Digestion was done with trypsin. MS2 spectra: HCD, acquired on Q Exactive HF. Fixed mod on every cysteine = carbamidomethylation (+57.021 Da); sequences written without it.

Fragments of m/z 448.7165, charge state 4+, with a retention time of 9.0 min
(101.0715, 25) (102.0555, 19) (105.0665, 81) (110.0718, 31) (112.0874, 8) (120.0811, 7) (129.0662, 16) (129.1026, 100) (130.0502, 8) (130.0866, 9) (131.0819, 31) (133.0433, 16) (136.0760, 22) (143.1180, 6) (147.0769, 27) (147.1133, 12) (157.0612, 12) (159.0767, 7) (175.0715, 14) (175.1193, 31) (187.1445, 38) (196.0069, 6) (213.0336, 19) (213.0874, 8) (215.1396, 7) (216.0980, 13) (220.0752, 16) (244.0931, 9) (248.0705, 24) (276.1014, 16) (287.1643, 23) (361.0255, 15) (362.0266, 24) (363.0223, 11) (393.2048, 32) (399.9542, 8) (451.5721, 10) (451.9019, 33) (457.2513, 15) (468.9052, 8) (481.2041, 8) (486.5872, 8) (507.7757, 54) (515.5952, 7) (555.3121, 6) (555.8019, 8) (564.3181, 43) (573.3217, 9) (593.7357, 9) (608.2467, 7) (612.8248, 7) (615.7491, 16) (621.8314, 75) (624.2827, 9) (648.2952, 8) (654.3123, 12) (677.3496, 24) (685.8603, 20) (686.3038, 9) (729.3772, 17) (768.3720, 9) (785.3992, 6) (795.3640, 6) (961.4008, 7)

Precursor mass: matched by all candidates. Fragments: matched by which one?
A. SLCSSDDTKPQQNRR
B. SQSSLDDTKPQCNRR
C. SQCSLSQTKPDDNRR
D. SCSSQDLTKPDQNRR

(D)
Series b and y, matched ions: 3 for A, 2 for B, 2 for C and 14 for D.

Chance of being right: 99%
Assignments: y1 at 175.1193, y4 at 573.3217, y4++ at 287.1643, y6 at 785.3992, y6++ at 393.2048, y7++ at 457.2513, y8++ at 507.7757, y9++ at 564.3181, y10++ at 621.8314, y11++ at 685.8603, y12++ at 729.3772, y12+++ at 486.5872, y13+++ at 515.5952, b2 at 248.0705, y6-NH3 at 768.3720, y9-H2O++ at 555.3121, y9-NH3++ at 555.8019, y10-H2O++ at 612.8248, y11-NH3++ at 677.3496, a2 at 220.0752, imm Q at 101.0715, imm R-NH3 at 112.0874, imm C(cam) at 133.0433